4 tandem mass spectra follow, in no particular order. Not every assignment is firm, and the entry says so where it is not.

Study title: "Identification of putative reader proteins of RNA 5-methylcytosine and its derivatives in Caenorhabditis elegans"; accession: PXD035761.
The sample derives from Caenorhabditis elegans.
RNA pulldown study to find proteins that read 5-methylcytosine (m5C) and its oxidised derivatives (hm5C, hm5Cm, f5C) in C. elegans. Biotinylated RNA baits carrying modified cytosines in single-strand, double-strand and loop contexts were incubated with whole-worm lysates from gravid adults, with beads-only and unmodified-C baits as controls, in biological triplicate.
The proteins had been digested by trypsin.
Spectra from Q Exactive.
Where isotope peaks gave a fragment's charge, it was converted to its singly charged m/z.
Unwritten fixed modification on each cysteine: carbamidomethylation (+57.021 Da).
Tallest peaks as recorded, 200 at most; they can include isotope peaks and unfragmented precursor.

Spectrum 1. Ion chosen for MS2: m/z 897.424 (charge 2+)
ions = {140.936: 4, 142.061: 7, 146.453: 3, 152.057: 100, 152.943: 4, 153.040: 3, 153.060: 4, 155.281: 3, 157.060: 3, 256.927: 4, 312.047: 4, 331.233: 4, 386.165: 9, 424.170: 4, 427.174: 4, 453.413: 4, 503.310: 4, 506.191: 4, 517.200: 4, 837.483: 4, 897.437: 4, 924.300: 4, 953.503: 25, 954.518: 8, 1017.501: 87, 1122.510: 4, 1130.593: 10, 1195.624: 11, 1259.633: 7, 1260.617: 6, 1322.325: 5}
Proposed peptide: SASSAMELPNEM[Oxidation]AQALK
Posterior probability: 0.90
Lower-ranked matches: none close
What each peak is:
y(3): 331.233
b(5)-H2O: 386.165
b(6)-H2O: 517.200
y(9)-CH4SO: 953.503
y(9): 1017.501
y(10): 1130.593
y(11): 1259.633

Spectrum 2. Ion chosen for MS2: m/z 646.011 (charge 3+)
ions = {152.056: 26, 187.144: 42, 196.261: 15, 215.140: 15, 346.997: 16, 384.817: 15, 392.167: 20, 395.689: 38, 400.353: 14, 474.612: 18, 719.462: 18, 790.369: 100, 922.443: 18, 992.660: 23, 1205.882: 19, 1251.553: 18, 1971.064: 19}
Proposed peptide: TLIAQLPVFYPGLMGCR
Posterior probability: 0.60
Lower-ranked matches: something unlisted 0.40
What each peak is:
a(2): 187.144
b(2): 215.140
y(3): 392.167
y(7)(2+): 395.689
y(7): 790.369

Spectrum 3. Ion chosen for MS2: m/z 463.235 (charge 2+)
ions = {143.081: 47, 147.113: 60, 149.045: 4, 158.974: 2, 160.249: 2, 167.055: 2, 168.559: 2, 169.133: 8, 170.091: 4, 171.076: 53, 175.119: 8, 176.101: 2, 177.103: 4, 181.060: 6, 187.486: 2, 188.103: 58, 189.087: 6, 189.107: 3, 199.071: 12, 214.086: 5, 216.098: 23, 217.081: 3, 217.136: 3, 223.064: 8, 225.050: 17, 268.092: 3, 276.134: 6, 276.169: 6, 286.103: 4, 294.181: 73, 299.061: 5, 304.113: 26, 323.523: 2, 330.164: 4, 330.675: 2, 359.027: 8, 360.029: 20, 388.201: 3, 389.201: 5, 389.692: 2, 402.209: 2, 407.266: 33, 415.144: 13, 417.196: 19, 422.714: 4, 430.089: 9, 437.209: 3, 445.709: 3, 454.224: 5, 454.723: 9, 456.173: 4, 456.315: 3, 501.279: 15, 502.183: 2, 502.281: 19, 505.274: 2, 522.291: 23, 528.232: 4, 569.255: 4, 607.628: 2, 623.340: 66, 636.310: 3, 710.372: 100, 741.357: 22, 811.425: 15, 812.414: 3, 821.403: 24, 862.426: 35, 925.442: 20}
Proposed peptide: NTSTDLFK
Posterior probability: 0.98
Lower-ranked matches: none close
What each peak is:
y(1): 147.113
int(TS-H2O): 171.076
a(2): 188.103
int(TS): 189.087
a(2) M+1: 189.107
b(2)-NH3: 199.071
b(2): 216.098
int(TD): 217.081
y(2)-H2O: 276.169
b(3)-NH3: 286.103
y(2): 294.181
int(STD): 304.113
int(TDL): 330.164
y(3): 407.266
int(STDL): 417.196
parent-H2O(2+): 454.224
parent-NH3(2+): 454.723
b(5)-NH3: 502.183
y(4): 522.291
y(5): 623.340
y(6): 710.372
y(7): 811.425

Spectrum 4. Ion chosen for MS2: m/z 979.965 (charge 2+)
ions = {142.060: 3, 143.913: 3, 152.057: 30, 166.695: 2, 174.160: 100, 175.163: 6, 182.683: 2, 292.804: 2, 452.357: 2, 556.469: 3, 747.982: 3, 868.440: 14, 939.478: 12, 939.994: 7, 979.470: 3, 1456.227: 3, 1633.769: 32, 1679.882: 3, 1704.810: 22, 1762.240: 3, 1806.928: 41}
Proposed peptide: none found